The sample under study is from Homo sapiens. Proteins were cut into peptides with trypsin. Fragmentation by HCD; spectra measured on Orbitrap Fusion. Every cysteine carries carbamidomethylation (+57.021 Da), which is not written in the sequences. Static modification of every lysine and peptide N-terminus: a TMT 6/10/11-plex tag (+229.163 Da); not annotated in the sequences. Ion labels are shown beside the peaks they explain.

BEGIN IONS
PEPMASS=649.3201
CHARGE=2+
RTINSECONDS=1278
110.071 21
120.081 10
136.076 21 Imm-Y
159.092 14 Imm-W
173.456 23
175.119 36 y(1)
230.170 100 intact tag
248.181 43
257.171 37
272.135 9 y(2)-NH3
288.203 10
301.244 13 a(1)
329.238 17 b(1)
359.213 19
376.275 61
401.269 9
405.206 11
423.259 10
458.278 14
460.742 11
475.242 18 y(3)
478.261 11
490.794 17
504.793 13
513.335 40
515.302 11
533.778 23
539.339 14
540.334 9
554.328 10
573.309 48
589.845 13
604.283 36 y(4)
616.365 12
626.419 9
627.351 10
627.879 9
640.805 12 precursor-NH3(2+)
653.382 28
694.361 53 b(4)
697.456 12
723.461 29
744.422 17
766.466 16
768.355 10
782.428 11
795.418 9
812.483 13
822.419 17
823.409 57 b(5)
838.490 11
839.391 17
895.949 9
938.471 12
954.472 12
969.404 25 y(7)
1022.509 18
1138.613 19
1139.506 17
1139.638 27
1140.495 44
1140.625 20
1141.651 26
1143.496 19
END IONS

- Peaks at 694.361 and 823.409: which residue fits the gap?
  The difference is 129.048, which corresponds to glutamate (E), residue mass 129.043.

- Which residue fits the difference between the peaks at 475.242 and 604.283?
  That is a gap of 129.041, so it matches glutamate (E) (residue mass 129.043).

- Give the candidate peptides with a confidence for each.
  1. VSYDEWNR, very likely